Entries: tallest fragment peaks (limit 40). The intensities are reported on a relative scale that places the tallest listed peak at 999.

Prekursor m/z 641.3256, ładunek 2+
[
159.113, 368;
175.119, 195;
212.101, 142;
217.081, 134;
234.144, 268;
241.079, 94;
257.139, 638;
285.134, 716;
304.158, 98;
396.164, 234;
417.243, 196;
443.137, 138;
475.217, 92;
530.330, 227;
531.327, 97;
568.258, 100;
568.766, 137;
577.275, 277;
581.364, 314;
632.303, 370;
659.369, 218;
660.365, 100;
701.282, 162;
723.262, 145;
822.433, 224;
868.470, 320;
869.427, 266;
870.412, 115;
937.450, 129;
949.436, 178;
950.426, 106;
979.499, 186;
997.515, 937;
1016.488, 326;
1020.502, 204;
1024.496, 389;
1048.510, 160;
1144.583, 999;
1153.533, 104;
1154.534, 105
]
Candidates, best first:
1) HFEATDILVSK and a sodium ion in place of a proton (+21.982 Da), position not fixed by the fragments	90%
Precursor neutral mass: 1280.637 Da
Peaks accounted for: 234.144 -> y2, 868.470 -> y8, 997.515 -> y9, 1144.583 -> y10, 285.134 -> b2, 723.262 -> b6, 949.436 -> b8, 475.217 -> b8(2+), 1048.510 -> b9, 979.499 -> y9-H2O, 396.164 -> b3-H2O, 257.139 -> a2

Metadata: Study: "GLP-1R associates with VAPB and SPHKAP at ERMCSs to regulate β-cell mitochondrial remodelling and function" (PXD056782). Origin (species): Rattus norvegicus. Sample conditions: material: beta cell line (insulinoma cells); extract: anti-FLAG co-immunoprecipitate, on-bead tryptic digest. Enzyme used for proteolysis: trypsin. Run on Q Exactive, fragmented with HCD.